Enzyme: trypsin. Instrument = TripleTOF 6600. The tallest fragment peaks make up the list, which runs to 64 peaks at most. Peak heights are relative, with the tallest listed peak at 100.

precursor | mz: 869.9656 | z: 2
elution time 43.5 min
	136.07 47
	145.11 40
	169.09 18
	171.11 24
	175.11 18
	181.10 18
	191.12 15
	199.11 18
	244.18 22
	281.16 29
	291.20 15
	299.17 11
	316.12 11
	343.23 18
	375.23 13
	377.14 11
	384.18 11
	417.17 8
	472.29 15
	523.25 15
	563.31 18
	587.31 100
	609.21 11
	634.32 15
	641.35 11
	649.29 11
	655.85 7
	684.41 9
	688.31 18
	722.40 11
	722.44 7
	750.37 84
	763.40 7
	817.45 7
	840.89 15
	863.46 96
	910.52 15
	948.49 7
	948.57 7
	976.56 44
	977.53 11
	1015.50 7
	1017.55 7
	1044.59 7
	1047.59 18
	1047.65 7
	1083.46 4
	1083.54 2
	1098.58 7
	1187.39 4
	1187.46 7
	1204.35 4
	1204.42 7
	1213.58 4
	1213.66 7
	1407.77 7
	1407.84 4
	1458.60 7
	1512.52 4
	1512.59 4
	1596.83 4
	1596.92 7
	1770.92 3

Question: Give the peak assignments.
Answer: 136.07: Y immonium | 199.11: int PT | 244.18: b1 | 299.17: int LAN | 472.29: b3 | 587.31: b4 | 750.37: b5 | 763.40: y7 | 863.46: b6 | 976.56: b7 | 1047.59: b8

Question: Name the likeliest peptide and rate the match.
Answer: (+144.10)-VVEDYLLANPTVYV (0.99)

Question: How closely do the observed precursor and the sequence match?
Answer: The calculated m/z comes out at 869.9728, for an error of -8.3 ppm.

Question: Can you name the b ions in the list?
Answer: b1, b3, b4, b5, b6, b7 and b8.

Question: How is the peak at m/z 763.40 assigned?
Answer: The peak at m/z 763.40 is the ion y7, which here means the last 7 residues (ANPTVYV), charge 1+.

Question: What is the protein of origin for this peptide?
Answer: Bet v I/Major latex protein domain-containing protein (COLO4_23298, A0A1R3IHE2), residues 147 to 160.